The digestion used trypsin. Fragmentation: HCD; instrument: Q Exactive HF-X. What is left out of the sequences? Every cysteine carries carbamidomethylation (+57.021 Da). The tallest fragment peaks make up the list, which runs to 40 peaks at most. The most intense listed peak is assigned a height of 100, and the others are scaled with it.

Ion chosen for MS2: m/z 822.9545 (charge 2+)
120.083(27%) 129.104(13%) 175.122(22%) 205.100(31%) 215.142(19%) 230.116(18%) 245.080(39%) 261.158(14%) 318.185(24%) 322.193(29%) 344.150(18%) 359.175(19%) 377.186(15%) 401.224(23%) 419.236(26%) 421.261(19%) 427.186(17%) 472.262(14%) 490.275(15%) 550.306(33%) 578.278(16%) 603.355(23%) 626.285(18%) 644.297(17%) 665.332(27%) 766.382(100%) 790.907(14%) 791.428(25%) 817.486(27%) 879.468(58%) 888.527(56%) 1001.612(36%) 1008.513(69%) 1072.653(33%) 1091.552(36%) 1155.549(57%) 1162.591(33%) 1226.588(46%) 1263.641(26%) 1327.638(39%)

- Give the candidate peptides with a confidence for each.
  EDVTQAIATLTQLNK, almost certain, 99%

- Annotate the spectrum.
  129.104 = y1-H2O | 245.080 = b2 | 261.158 = y2 | 344.150 = b3 | 427.186 = b4-H2O | 603.355 = y5 | 626.285 = b6-H2O | 644.297 = b6 | 817.486 = y7 | 888.527 = y8 | 1001.612 = y9 | 1072.653 = y10
Probable second peptide in the scan: FGITAM[Oxidation]EITDEVFR, charge 2, m/z 822.91; its peaks: 175.122 = y1 | 205.100 = b2 | 318.185 = b3 | 322.193 = y2 | 419.236 = b4 | 421.261 = y3 | 490.275 = b5 | 550.306 = y4 | 665.332 = y5 | 766.382 = y6 | 879.468 = y7 | 1008.513 = y8 | 1155.549 = y9 | 1226.588 = y10 | 1327.638 = y11